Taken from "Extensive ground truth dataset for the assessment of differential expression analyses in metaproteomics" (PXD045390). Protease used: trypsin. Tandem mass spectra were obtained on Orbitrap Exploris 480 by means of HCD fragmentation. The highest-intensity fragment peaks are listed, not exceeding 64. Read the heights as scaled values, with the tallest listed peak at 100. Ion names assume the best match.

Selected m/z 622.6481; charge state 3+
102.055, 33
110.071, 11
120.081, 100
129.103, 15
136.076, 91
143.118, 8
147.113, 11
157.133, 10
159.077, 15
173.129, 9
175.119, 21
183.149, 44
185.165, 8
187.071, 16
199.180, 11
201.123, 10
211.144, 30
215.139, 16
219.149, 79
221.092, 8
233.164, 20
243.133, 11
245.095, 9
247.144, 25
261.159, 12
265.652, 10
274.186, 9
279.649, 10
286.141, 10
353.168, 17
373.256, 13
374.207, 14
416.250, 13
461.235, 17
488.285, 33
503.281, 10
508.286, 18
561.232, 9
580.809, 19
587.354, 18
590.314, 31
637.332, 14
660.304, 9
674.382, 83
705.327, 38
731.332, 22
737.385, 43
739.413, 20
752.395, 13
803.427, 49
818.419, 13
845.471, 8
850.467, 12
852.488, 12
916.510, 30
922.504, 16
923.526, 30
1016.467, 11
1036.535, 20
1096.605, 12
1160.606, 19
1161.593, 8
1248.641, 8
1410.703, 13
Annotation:
102.06 → E immonium
120.08 → F immonium
129.10 → y_1-18
147.11 → y_1
201.12 → y_2-17
286.14 → DAV internal
416.25 → y_4
503.28 → y_5
561.23 → b_5
590.31 → y_6
660.30 → b_6
731.33 → b_7
737.39 → y_7
850.47 → y_8
1016.47 → b_10
1036.54 → y_10
Proposed sequence: NM[Oxidation]LDAVAVGELFSSPTAK
Estimated confidence: 99%
PTMs: oxidation on M2
Precursor mass error: -0.9 ppm
Intensity explained: 26%
Precursor neutral mass: 1864.922 Da
Probably co-isolated: VFPIYSPM[Oxidation]IESVDVVR, charge 3, m/z 622.99; its peaks: y_1 175.12, b_2 247.14, y_2 274.19, y_3 373.26, y_4 488.29, y_5 587.35, y_6 674.38, y_7 803.43, y_8 916.51